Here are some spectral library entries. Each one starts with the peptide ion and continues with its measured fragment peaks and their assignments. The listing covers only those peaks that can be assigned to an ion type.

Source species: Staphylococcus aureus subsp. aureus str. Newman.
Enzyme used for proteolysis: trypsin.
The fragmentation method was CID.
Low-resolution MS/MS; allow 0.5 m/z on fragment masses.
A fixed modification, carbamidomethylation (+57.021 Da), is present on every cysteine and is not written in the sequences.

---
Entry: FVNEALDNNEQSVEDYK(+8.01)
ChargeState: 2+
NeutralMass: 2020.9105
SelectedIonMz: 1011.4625
ms2:
  318.34: 217  # y2
  433.40: 319  # y3
  561.32: 372  # b5
  562.27: 829  # y4
  657.43: 202  # b6-NH3
  661.53: 178  # y5
  674.32: 253  # b6
  748.43: 854  # y6
  749.49: 253  # y6 iso1
  789.56: 253  # b7
  859.46: 282  # y7-NH3
  860.45: 158  # y7-NH3 iso1
  876.48: 283  # y7
  1119.64: 554  # y9
  1120.72: 233  # y9 iso1
  1146.65: 213  # b10
  1215.63: 168  # y10-H2O
  1233.70: 791  # y10
  1234.75: 381  # y10 iso1
  1274.66: 286  # b11
  1275.72: 219  # b11 iso1
  1330.70: 138  # y11-H2O
  1344.69: 260  # b12-NH3
  1348.73: 985  # y11
  1349.69: 999  # y11 iso1
  1361.74: 145  # b12
  1442.86: 179  # b13-H2O
  1460.75: 168  # b13
  1461.79: 676  # y12
  1462.82: 486  # y12 iso1
  1532.84: 336  # y13
  1589.83: 140  # b14
  1590.92: 140  # b14 iso1
Match probability: 99%

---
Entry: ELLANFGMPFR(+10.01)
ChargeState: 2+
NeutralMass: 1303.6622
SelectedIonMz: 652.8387
ms2:
  215.13: 44  # a2
  243.08: 65  # b2
  338.19: 102  # b3-H2O
  356.18: 60  # b3
  409.30: 63  # b4-H2O
  411.36: 27  # y3-H2O
  427.24: 41  # b4
  429.24: 999  # y3
  531.76: 169  # y9^2+
  541.31: 42  # b5
  560.33: 199  # y4
  617.35: 639  # y5
  670.36: 253  # b6-H2O
  671.32: 108  # b6-H2O iso1
  688.44: 70  # b6
  727.34: 291  # b7-H2O
  728.32: 119  # b7-H2O iso1
  745.52: 53  # b7
  764.43: 363  # y6
  858.46: 122  # b8-H2O
  859.42: 288  # b8-NH3
  861.48: 41  # y7-NH3
  876.53: 129  # b8
  877.61: 49  # b8 iso1
  878.46: 450  # y7
  932.50: 35  # y8-NH3
  949.50: 330  # y8
  1062.60: 187  # y9
  1120.67: 32  # b10
Match probability: 99%

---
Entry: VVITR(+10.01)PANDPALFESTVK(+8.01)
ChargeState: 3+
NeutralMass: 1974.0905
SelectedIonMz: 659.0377
ms2:
  500.45: 48  # y9^2+
  571.37: 31  # y5
  579.55: 35  # b5
  629.43: 21  # b12^2+
  641.27: 95  # y12-H2O^2+
  698.94: 23  # y13^2+
  718.47: 51  # y6
  747.45: 45  # b7
  782.09: 23  # y14^2+
  831.65: 49  # y7
  832.69: 136  # y15^2+
  889.17: 999  # y16^2+
  999.58: 25  # y9
Match probability: 99%

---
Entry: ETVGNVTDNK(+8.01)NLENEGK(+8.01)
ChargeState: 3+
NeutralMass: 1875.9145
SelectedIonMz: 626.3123
ms2:
  455.34: 54  # y4
  483.09: 186  # b5-H2O
  531.46: 128  # y9^2+
  584.32: 222  # y5
  588.82: 252  # y10^2+
  638.54: 335  # b12-H2O^2+
  639.40: 886  # y11^2+
  688.75: 685  # y12^2+
  697.39: 87  # y6
  745.87: 192  # y13^2+
  765.88: 262  # y14-NH3^2+ or y14-H2O^2+
  774.28: 999  # y14^2+
  811.59: 95  # y7
  823.82: 406  # y15^2+
  1162.60: 51  # b11-H2O
Match probability: 99%

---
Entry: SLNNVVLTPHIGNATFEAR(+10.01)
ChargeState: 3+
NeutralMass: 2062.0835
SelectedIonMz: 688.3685
ms2:
  511.23: 70  # b5-NH3
  528.28: 115  # b5
  529.34: 25  # b5 iso1
  563.36: 75  # y10^2+
  611.96: 220  # y11^2+
  627.43: 27  # b6
  662.47: 250  # y12^2+
  719.05: 274  # y13^2+
  740.46: 30  # b7
  768.61: 999  # y14^2+
  818.18: 124  # y7 or y15^2+
  874.99: 72  # y16^2+
  932.23: 249  # y17^2+
Match probability: 99%